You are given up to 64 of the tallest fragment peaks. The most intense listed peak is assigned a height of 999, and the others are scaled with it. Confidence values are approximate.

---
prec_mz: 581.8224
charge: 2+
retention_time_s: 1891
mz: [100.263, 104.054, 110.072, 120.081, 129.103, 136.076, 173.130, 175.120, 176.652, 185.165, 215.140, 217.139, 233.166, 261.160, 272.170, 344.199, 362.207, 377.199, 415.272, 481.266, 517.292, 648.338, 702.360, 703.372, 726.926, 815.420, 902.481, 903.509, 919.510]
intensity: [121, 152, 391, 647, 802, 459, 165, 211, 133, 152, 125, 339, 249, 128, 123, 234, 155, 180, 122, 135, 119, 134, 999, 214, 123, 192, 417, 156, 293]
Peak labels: 175.12 is y1 | 377.20 is y3 | 702.36 is y6 | 902.48 is y8 | 261.16 is b2 | 362.21 is b3 | 344.20 is b3-H2O | 233.17 is a2 | 104.05 is imm(M) | 120.08 is imm(F)
Top hit: IFTVPLDMAR
P(correct): 99%
PTMs: none; Error: +7.4 ppm; Backbone bonds with an ion: 5 of 9; Taxon: Acididesulfobacillus acetoxydans

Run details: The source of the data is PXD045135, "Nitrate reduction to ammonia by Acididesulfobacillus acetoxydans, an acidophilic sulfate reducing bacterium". The sample was sourced from Acididesulfobacillus acetoxydans. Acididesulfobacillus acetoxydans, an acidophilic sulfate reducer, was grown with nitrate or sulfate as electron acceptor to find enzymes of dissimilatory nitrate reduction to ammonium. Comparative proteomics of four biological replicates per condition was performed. Conditions of this sample: strain: DSM 29876; material: cells; medium: anoxic basal medium with glycerol and yeast extract; time: mid-exponential phase; treatment: sulfate as electron acceptor (20 mM sulfate). The enzyme used for digestion was trypsin. Instrument: Orbitrap Exploris 480; fragmentation: HCD.